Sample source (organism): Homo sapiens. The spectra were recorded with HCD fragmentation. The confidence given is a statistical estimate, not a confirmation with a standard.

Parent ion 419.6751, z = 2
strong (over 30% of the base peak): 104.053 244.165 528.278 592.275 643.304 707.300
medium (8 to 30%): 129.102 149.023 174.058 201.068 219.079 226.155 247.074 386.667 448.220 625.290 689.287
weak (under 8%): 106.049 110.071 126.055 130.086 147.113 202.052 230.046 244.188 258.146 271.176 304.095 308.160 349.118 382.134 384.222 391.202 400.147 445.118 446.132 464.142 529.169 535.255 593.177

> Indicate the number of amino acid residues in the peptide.
8 residues.

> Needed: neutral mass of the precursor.
837.336 Da, found by subtracting 1.00728 from the m/z and multiplying the difference by 2.

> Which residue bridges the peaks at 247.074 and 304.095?
The distance between the peaks is 57.021, which fits the residue mass of glycine (G), 57.021.

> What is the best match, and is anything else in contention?
MDGSGM[+15.9949]PK - 99%

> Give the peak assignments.
104.053 -> Imm-M, 129.102 -> y1-H2O, 130.086 -> y1-NH3, 147.113 -> y1, 219.079 -> a2, 226.155 -> y2-H2O, 244.165 -> y2, 247.074 -> b2, 304.095 -> b3, 349.118 -> GSGM[+15.9949] internal, 384.222 -> y4-CH4SO, 391.202 -> y3, 448.220 -> y4, 528.278 -> y6-CH4SO, 535.255 -> y5, 592.275 -> y6, 643.304 -> y7-CH4SO, 689.287 -> y7-H2O, 707.300 -> y7